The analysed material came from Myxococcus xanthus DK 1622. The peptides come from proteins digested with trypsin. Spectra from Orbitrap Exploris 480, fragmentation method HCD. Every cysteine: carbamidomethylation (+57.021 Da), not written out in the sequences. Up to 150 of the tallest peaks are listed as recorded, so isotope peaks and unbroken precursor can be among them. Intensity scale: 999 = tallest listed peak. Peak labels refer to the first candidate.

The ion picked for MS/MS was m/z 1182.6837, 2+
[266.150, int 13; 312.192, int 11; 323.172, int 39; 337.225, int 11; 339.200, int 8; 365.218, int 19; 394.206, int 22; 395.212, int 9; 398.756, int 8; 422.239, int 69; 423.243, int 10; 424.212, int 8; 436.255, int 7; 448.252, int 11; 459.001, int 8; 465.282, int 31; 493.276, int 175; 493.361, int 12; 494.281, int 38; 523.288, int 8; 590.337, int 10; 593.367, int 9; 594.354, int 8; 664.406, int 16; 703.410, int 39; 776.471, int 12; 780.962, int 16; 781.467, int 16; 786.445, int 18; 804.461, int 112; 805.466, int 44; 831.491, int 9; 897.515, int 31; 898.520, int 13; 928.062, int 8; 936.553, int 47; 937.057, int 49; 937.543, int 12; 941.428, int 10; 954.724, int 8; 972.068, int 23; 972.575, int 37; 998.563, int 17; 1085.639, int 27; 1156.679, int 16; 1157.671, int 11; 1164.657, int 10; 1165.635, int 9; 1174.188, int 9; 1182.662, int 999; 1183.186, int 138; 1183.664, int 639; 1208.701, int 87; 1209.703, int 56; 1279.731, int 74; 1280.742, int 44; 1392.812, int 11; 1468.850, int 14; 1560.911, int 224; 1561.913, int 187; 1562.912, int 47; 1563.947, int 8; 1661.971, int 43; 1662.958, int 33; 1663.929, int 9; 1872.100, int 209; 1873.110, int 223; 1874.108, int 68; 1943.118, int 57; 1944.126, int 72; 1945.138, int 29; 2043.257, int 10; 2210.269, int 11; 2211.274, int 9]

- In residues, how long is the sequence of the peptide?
  Residues: 25.

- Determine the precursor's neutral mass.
  With 1.00728 as the proton mass, (m/z − 1.00728) × 2 = 2363.353 Da.

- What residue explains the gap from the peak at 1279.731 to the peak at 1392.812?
  They sit 113.081 apart, and that matches leucine or isoleucine (L/I) (residue mass 113.084).

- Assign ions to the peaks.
  y9: 897.515
y10: 998.563
y12: 1208.701
y13: 1279.731
y14: 1392.812
y16: 1560.911
y16++: 780.962
y17: 1661.971
y17++: 831.491
y19: 1872.100
y19++: 936.553
y20: 1943.118
y20++: 972.068
y23: 2210.269
b4: 323.172
b5: 422.239
b6: 493.276
b7: 590.337
b8: 703.410
b9: 804.461
b12: 1085.639
b13: 1156.679
b9-H2O: 786.445
a6: 465.282
a9: 776.471
precursor-NH3++: 1174.188
internal PPA: 266.150
internal PLT: 312.192
internal PAVA: 339.200
internal PPAV: 365.218
internal PPAVA: 436.255
internal PLTPAI: 593.367
b5 13C: 423.243
b6 13C: 494.281
y16++ 13C: 781.467
b9 13C: 805.466
y9 13C: 898.520
y19++ 13C: 937.057
y20++ 13C: 972.575
y12 13C: 1209.703
y13 13C: 1280.742
y16 13C: 1561.913
y16 13C2: 1562.912
y19 13C: 1873.110
y19 13C2: 1874.108
y20 13C: 1944.126
y20 13C2: 1945.138
y23 13C: 2211.274

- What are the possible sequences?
  GPPAVAPLTPAIAPLTPAVGSTPLR
Conf.: confident
Competing matches: nothing close

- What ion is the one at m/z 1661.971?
  It is y17 at m/z 1661.971: the last 17 residues (TPAIAPLTPAVGSTPLR), charge 1+.

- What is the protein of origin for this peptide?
  Uncharacterized protein (MXAN_0371, Q1DFC8), residues 184 to 208.